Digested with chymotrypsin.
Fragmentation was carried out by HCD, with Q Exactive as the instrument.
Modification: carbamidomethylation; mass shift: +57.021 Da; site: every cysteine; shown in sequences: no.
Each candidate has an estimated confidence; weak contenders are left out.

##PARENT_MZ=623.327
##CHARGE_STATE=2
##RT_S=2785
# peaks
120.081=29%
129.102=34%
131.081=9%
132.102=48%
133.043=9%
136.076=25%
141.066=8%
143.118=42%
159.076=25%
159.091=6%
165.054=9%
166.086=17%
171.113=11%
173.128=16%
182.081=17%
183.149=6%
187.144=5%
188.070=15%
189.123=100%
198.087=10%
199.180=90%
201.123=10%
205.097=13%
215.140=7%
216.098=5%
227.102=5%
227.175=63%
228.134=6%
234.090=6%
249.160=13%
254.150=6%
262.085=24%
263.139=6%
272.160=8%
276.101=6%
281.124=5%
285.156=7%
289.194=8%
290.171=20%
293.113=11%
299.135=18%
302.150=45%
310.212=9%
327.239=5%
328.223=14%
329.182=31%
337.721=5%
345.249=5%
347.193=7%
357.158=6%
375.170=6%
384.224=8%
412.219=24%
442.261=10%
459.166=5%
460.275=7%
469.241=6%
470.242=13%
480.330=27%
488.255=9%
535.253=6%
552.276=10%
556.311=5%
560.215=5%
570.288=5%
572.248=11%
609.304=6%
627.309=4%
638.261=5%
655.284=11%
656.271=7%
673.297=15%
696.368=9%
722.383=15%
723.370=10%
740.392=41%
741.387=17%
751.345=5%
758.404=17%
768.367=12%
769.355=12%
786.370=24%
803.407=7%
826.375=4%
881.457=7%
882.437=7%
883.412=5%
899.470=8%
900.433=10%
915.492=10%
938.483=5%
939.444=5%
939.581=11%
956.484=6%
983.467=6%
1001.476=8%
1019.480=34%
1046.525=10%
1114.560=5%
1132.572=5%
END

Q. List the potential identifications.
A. ILTCPSNLGTGL - 0.99

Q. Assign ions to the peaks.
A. 131.08 is int. GT-CO; 132.10 is y1; 133.04 is imm. C(cam); 141.07 is int. GT-H2O; 159.08 is int. GT; 171.11 is y2-H2O; 187.14 is int. LT-CO; 189.12 is y2; 198.09 is int. GTG-H2O; 199.18 is a2; 215.14 is int. LT; 216.10 is int. GTG; 227.18 is b2; 228.13 is int. NL; 234.09 is int. TC-CO; 262.09 is int. TC; 272.16 is y3-H2O; 281.12 is int. PSN-H2O; 285.16 is int. NLG; 290.17 is y3; 299.14 is int. PSN; 310.21 is b3-H2O; 328.22 is b3; 329.18 is y4-H2O; 347.19 is y4; 357.16 is int. LTC-H2O; 375.17 is int. LTC; 412.22 is int. PSNL; 442.26 is y5-H2O; 459.17 is int. CPSN; 460.28 is y5; 469.24 is int. PSNLG; 470.24 is b4-H2O; 488.26 is b4; 556.31 is y6-H2O; 570.29 is int. PSNLGT; 740.39 is y8-H2O; 741.39 is y8-NH3; 758.40 is y8; 768.37 is b7-H2O; 769.36 is b7-NH3; 786.37 is b7; 881.46 is b8-H2O; 882.44 is b8-NH3; 899.47 is b8; 900.43 is y9-H2O; 938.48 is b9-H2O; 956.48 is b9; 1001.48 is y10-H2O; 1019.48 is y10; 1114.56 is b11; 1132.57 is y11

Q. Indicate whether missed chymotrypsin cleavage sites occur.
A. Missed after L2 and L8; count 2.

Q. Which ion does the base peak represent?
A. At m/z 189.123 the ion is y2, which denotes the last 2 residues (GL), charge 1+.

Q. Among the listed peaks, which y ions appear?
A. y1, y2, y3, y4, y5, y8, y10 and y11.